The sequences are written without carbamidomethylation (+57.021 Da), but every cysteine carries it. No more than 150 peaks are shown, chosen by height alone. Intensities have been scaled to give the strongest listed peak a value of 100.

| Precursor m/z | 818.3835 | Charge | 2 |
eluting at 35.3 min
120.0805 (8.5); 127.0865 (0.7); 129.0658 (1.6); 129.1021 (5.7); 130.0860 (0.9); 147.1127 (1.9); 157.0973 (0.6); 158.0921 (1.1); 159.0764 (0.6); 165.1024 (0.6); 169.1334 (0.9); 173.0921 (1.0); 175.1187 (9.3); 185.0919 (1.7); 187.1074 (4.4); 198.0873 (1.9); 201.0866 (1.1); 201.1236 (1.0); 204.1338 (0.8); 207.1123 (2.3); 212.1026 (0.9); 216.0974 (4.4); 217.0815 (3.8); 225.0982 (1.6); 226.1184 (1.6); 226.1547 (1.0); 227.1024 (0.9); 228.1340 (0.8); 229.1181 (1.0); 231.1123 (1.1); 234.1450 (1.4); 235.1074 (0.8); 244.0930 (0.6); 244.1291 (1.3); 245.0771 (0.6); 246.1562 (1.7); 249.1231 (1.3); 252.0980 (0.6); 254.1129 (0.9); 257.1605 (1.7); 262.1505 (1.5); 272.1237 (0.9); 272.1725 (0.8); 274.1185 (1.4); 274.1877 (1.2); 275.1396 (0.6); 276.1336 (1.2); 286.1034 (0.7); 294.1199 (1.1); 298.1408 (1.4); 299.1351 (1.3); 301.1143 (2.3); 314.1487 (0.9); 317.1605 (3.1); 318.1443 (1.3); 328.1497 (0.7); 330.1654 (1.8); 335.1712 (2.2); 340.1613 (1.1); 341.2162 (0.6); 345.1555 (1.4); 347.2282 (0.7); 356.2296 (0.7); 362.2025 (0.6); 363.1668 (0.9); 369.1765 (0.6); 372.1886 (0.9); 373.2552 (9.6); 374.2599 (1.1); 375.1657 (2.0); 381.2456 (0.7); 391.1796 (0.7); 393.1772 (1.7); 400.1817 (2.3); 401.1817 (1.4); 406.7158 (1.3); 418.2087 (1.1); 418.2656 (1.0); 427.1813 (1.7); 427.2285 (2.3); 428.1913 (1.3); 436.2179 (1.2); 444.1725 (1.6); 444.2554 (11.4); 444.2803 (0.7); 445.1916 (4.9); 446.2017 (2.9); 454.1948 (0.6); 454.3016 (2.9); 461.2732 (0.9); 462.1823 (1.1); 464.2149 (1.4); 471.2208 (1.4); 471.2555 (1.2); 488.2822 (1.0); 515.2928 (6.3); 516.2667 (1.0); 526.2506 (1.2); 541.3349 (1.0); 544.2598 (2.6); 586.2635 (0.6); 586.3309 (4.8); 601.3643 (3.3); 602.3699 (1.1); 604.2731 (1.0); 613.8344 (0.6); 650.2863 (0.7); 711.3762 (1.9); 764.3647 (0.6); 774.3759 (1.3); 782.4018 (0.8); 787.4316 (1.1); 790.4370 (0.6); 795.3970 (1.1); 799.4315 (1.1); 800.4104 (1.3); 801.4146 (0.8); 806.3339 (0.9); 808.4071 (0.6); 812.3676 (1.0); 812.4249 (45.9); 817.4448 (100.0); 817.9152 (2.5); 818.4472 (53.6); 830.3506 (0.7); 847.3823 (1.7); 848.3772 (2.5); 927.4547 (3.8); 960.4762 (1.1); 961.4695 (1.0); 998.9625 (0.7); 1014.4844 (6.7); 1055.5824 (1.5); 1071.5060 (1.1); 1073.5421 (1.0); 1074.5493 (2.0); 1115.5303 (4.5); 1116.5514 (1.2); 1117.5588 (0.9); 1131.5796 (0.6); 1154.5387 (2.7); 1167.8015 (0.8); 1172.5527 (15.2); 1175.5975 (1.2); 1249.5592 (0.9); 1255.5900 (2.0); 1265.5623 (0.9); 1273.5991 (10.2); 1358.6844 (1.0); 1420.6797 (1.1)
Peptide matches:
* AGSFTGTSDPEAAPART, probability 0.99
Modifications: none; Elemental formula: C68H106N20O27; Calculated monoisotopic mass: 1634.7536 Da; Matched intensity: 34%; Bond coverage: 11 of 16; Protein: Centrosomal protein of 170 kDa protein B (CEP170B, Q9Y4F5); Position in protein: 1177-1193; Residues the ladder does not order: A1-G2, P10-E11, P14-T17
Fragment ions:
120.08: imm(F)
129.07: b2
159.08: int. TG
173.09: int. EA-CO
198.09: b3-H2O
201.09: int. EA
207.11: int. SF-CO
216.10: b3
227.10: int. PE
231.11: int. FT-H2O
235.11: int. SF
249.12: int. FT
254.11: int. EAA-H2O
272.12: int. EAA
298.14: int. PEA
335.17: a4
345.16: b4-H2O
363.17: b4
369.18: int. PEAA
393.18: int. GSFT
406.72: y8++
427.23: y4-NH3
436.22: a5
444.26: y4
446.20: b5-H2O
464.21: b5
515.29: y5
586.33: y6
604.27: b7-H2O
795.40: y8-NH3
806.33: b9-H2O
812.42: y8
927.45: y9
1014.48: y10
1115.53: y11
1154.54: y12-H2O
1172.55: y12
1255.59: y13-H2O
1273.60: y13
1420.68: y14

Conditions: Organism: Homo sapiens. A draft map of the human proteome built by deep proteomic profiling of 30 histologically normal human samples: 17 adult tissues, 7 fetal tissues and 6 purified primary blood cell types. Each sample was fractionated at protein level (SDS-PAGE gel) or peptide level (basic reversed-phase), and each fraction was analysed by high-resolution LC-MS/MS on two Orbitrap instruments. Sample details: clinical group: histologically normal; time: adult; material: frontal cortex; extract: basic reversed-phase peptide fractionation; method: basic reversed-phase fractionation, LTQ Orbitrap Elite; fraction: 07. Fragmentation type: HCD.